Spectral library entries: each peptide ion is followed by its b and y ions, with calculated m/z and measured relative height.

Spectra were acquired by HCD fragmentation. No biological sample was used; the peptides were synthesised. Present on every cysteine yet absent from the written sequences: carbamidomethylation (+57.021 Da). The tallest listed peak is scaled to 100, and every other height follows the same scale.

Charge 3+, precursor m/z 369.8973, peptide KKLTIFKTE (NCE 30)
- 129.102 | 100 b2(2+)
- 148.060 | 11 y1
- 236.168 | 1 b4(2+)
- 249.108 | 18 y2
- 257.197 | 6 b2
- 262.639 | 7 y4(2+)
- 319.181 | 1 y5(2+)
- 370.281 | 4 b3
- 377.203 | 40 y3
- 471.329 | 9 b4
- 490.295 | 3 y8(2+)
- 524.271 | 44 y4
- 584.413 | 1 b5
- 637.356 | 4 y5

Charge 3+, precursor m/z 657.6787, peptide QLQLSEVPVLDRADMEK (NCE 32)
- 147.113 | 26 y1
- 242.150 | 32 b2
- 276.155 | 5 y2
- 370.208 | 15 b3
- 375.184 | 4 y6(2+)
- 407.196 | 16 y3
- 489.240 | 2 y8(2+)
- 587.300 | 100 y10(2+)
- 593.260 | 2 y5
- 636.834 | 25 y11(2+)
- 701.356 | 12 y12(2+)
- 744.872 | 53 y13(2+)
- 749.361 | 7 y6
- 801.414 | 24 y14(2+)
- 848.440 | 3 b15(2+)
- 864.388 | 8 y7
- 865.443 | 15 y15(2+)
- 921.985 | 2 y16(2+)
- 977.472 | 13 y8
- 1076.541 | 7 y9
- 1173.593 | 71 y10
- 1272.662 | 5 y11
- 1401.704 | 2 y12
- 1488.736 | 5 y13

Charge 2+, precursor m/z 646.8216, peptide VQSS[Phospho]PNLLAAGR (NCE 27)
- 175.119 | 15 y1
- 228.134 | 100 b2
- 232.140 | 17 y2
- 303.178 | 25 y3
- 315.166 | 11 b3
- 374.215 | 58 y4
- 406.243 | 5 y8(2+)
- 487.299 | 33 y5
- 597.287 | 43 y11(2+)
- 600.383 | 9 y6
- 714.426 | 5 y7
- 811.478 | 85 y8
- 978.477 | 14 y9
- 1065.509 | 91 y10

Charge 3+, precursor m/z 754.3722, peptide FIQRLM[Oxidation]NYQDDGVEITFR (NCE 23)
- 261.160 | 19 b2
- 322.187 | 10 y2
- 389.218 | 5 b3
- 423.235 | 29 y3
- 460.245 | 10 b7(2+)
- 536.319 | 33 y4
- 541.776 | 33 b8(2+)
- 545.319 | 10 b4
- 590.286 | 10 y10(2+)
- 605.805 | 48 b9(2+)
- 658.404 | 14 b5
- 663.319 | 29 b10(2+)
- 665.362 | 100 y5
- 671.817 | 10 y11(2+)
- 720.832 | 24 b11(2+)
- 728.839 | 5 y12(2+)
- 749.343 | 38 b12(2+)
- 764.430 | 19 y6
- 798.877 | 19 b13(2+)
- 802.357 | 5 y13(2+)
- 805.439 | 29 b6
- 821.452 | 43 y7
- 863.399 | 10 b14(2+)
- 919.482 | 24 b7
- 919.941 | 5 b15(2+)
- 936.479 | 38 y8
- 936.949 | 14 y15(2+)
- 1000.978 | 52 y16(2+)
- 1051.505 | 76 y9
- 1082.545 | 19 b8
- 1179.564 | 29 y10

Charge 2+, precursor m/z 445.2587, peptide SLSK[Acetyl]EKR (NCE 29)
- 175.119 | 13 y1
- 201.123 | 19 b2
- 288.155 | 1 b3
- 301.685 | 5 y4(2+)
- 303.214 | 16 y2
- 345.201 | 42 y5(2+)
- 401.743 | 16 y6(2+)
- 432.257 | 11 y3
- 602.362 | 15 y4
- 689.394 | 100 y5
- 802.478 | 2 y6

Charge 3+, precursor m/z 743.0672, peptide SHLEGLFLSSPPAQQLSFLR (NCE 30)
- 175.119 | 4 y1
- 225.098 | 5 b2
- 288.203 | 2 y2
- 338.182 | 4 b3
- 435.271 | 3 y3
- 449.245 | 2 b8(2+)
- 467.225 | 4 b4
- 522.303 | 7 y4
- 524.246 | 5 b5
- 530.301 | 9 y9(2+)
- 578.827 | 100 y10(2+)
- 622.343 | 3 y11(2+)
- 635.388 | 6 y5
- 637.330 | 19 b6
- 763.446 | 7 y6
- 784.399 | 31 b7
- 891.505 | 6 y7
- 897.483 | 13 b8
- 962.542 | 6 y8
- 984.515 | 4 b9
- 1059.595 | 33 y9
- 1071.547 | 4 b10
- 1156.647 | 25 y10
- 1243.679 | 3 y11
- 1330.711 | 3 y12

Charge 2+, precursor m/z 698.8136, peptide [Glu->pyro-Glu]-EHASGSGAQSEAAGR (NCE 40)
- 175.119 | 7 y1
- 232.140 | 5 y2
- 249.098 | 100 b2
- 303.178 | 5 y3
- 320.135 | 35 b3
- 374.215 | 14 y4
- 407.167 | 11 b4
- 464.189 | 6 b5
- 503.257 | 4 y5
- 551.221 | 2 b6
- 608.242 | 4 b7
- 679.279 | 3 b8
- 718.348 | 8 y7
- 789.385 | 7 y8
- 807.338 | 1 b9
- 846.406 | 18 y9
- 933.438 | 13 y10
- 990.460 | 22 y11
- 1077.492 | 29 y12
- 1148.529 | 18 y13